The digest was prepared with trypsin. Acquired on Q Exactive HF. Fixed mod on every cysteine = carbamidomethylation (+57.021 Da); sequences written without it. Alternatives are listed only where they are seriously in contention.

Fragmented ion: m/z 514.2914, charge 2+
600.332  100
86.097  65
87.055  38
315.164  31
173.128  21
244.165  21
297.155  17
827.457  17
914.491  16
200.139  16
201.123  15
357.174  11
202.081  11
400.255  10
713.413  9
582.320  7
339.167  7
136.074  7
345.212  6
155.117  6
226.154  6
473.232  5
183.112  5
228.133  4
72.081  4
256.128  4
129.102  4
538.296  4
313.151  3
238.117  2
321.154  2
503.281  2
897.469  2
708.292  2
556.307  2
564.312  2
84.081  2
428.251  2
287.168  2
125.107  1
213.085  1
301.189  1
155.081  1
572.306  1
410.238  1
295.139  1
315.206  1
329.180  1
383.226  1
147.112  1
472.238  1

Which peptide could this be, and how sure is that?
LSNLPGTTPK
How sure: very high
Lower-ranked matches: none

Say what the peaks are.
147.112 (y1), 244.165 (y2), 345.212 (y3), 503.281 (y5), 600.332 (y6), 713.413 (y7), 827.457 (y8), 914.491 (y9), 201.123 (b2), 315.164 (b3), 428.251 (b4), 582.320 (b6), 129.102 (y1-H2O), 226.154 (y2-H2O), 897.469 (y9-NH3), 183.112 (b2-H2O), 297.155 (b3-H2O), 410.238 (b4-H2O), 564.312 (b6-H2O), 173.128 (a2), 287.168 (a3), 400.255 (a4), 155.081 (internal PG), 200.139 (internal NL-CO), 202.081 (internal SN), 228.133 (internal NL), 238.117 (internal PGT-H2O), 256.128 (internal PGT), 357.174 (internal PGTT), 84.081 (imm(K-NH3)), 86.097 (imm(L/I)), 87.055 (imm(N))